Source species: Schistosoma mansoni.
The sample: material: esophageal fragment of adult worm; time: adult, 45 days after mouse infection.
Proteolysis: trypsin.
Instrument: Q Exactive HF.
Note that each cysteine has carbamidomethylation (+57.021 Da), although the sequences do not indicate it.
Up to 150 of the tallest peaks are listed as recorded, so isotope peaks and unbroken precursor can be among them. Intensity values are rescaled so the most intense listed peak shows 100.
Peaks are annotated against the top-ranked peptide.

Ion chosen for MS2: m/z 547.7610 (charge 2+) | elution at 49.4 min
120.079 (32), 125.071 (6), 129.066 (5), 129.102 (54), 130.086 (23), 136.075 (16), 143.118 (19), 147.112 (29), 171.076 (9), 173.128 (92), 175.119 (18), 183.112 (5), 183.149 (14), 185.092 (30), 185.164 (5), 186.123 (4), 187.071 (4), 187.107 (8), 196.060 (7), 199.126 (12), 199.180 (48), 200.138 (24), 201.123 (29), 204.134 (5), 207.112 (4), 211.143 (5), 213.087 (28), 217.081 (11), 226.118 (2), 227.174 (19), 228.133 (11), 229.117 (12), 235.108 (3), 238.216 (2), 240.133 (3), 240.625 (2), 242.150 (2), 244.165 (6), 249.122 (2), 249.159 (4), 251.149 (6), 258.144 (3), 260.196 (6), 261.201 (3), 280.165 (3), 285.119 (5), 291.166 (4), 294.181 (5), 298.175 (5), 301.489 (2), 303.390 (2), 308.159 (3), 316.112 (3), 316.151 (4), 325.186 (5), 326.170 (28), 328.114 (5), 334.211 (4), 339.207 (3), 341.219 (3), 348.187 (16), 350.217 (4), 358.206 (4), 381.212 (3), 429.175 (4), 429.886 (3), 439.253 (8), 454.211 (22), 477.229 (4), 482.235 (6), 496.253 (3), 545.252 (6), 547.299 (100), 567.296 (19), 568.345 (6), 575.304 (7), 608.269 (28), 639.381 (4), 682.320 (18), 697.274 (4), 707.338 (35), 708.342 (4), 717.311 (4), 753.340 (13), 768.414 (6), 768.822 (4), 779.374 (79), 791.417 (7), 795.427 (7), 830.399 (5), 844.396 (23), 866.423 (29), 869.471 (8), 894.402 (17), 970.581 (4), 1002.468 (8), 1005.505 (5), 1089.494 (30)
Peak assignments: a2 = 173.128 | y6 = 779.374 | y1-H2O = 129.102 | Imm-F = 120.079 | b2 = 201.123 | y1 = 147.112 | y1-NH3 = 130.086 | y3 = 454.211 | y4 = 567.296 | y5 = 682.320 | y7 = 894.402 | b2-H2O = 183.112 | y2 = 294.181 | internal-DPD = 328.114 | b3 = 316.151
Match: SLDPDICFK
Confidence: secure, 99%
Other candidates: nothing close
PTMs: only the fixed ones
Elemental formula: C48H75N11O16S
Calculated monoisotopic mass: 1093.5114 Da
Error: -3.6 ppm
Share of listed intensity explained: 34%
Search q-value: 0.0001
Species: Schistosoma mansoni
Order not shown by the fragments: S1-L2
Probable co-eluting peptide: DPILLSGTHVMEGSGK, 3+, precursor 547.61. Ions: y2 = 204.134 | b2 = 213.087 | y3 = 291.166 | b3 = 326.170 | y4 = 348.187 | b4 = 439.253 | y5 = 477.229 | y6 = 608.269 | y7 = 707.338 | y8 = 844.396 | y10 = 1002.468 | y11 = 1089.494